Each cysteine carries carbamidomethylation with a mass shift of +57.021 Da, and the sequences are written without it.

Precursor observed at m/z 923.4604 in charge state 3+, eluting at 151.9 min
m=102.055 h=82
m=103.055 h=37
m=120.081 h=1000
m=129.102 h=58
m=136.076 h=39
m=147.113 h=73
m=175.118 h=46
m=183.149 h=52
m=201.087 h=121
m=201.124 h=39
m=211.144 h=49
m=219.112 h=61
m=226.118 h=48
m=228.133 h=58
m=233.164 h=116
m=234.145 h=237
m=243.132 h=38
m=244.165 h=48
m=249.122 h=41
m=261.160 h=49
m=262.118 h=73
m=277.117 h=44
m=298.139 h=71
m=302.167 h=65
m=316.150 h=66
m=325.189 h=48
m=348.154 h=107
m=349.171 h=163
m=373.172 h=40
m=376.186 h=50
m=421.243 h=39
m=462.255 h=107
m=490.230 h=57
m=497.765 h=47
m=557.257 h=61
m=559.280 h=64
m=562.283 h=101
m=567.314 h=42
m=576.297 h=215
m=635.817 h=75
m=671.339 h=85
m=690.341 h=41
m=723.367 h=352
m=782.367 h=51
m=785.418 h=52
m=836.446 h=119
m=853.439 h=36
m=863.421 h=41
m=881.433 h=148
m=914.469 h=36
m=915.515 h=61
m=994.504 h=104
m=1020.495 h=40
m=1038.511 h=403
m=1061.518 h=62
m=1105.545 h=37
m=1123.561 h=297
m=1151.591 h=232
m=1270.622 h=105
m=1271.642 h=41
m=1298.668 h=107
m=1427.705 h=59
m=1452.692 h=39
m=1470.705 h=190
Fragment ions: imm. E (102.055) | imm. F (120.081) | y1-H2O (129.102) | y1 (147.113) | int AE (201.087) | int SL (201.124) | int FA (219.112) | int PQ (226.118) | int QV (228.133) | int FI-CO (233.164) | y2 (234.145) | int LE (243.132) | int EF-CO (249.122) | int FI (261.160) | int FN (262.118) | int EF (277.117) | int IDS-H2O (298.139) | int IDS (316.150) | int PQV (325.189) | int EFA (348.154) | y3 (349.171) | b4 (373.172) | int FID (376.186) | y4 (462.255) | int FNLD (490.230) | b6 (557.257) | int PQVLE (567.314) | y5 (576.297) | y6 (723.367) | b8 (782.367) | y7 (836.446) | a9 (853.439) | b9-H2O (863.421) | b9 (881.433) | y9-H2O (1020.495) | y9 (1038.511) | b11-H2O (1105.545) | b11 (1123.561) | y10 (1151.591) | b12 (1270.622) | y11 (1298.668) | y12 (1427.705) | b14-H2O (1452.692) | b14 (1470.705)
Proposed peptides:
#1 LGDSPSPQVLEFAEFIDSLFNLDSK (very high, 99%)
Calculated mass: 2767.3592 Da | Error: +0.0 ppm | Intensity explained: 83% | Backbone bonds with an ion: 17 of 24 | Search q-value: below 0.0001 | From protein: Diacylglycerol lipase-alpha (Dagla, Q6WQJ1) | Protein positions: 904-928 | Organism: Mus musculus

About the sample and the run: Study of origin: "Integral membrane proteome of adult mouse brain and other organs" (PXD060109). Sample source (organism): Mus musculus. Proteolysis was carried out with trypsin.